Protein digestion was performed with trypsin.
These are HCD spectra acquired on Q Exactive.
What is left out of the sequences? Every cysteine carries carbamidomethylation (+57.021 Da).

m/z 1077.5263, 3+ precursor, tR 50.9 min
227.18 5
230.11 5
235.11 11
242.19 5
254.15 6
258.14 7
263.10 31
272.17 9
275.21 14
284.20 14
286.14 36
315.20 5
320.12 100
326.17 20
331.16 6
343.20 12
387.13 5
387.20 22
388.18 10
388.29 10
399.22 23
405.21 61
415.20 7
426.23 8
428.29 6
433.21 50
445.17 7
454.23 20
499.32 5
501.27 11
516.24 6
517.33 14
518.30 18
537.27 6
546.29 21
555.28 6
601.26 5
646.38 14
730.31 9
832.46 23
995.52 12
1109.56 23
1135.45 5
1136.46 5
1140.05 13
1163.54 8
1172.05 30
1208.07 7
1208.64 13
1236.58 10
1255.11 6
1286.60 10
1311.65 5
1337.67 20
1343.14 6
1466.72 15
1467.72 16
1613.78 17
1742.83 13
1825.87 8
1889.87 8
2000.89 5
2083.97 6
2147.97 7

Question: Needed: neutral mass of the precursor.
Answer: Multiplying (m/z − 1.00728) by 3 gives a neutral mass of 3229.557 Da.

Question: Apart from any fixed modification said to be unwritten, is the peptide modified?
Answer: Yep: oxidation on M14.

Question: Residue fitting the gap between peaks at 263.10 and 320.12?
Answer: Gap 57.02: glycine (G), residue mass 57.02.

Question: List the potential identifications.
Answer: FDGLIITGAPVEQM(ox)EFEEVNYWEELKK
Certainty: confident
Alternatives: n/a

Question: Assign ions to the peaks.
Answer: 275.21 y2, 388.29 y3, 517.33 y4, 646.38 y5, 832.46 y6, 995.52 y7, 1109.56 y8, 555.28 y8 2+, 1337.67 y10, 1466.72 y11, 1613.78 y12, 1742.83 y13, 1889.87 y14, 1172.05 y18 2+, 1286.60 y21 2+, 1343.14 y22 2+, 263.10 b2, 320.12 b3, 433.21 b4, 546.29 b5, 499.32 y4-H2O, 1825.87 y14-CH4SO, 2000.89 y15-NH3, 1140.05 y18-CH4SO 2+, 1163.54 y18-NH3 2+, 415.20 b4-H2O, 235.11 a2, 405.21 a4, 518.30 a5, 227.18 internal LI, 230.11 internal TGA, 242.19 internal LK, 284.20 internal GLI, 286.14 internal DGL, 326.17 internal PVE, 343.20 internal ITGA, 399.22 internal DGLI, 445.17 internal WEE, 454.23 internal PVEQ, 601.26 internal PVEQM(ox), 730.31 internal PVEQM(ox)E, 1467.72 y11 isotope

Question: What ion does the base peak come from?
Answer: m/z 320.12, ion b3, the first 3 residues (FDG), charge 1+.

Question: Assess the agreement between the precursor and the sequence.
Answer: Referenced to the computed m/z of 1077.5249, the error is +1.3 ppm.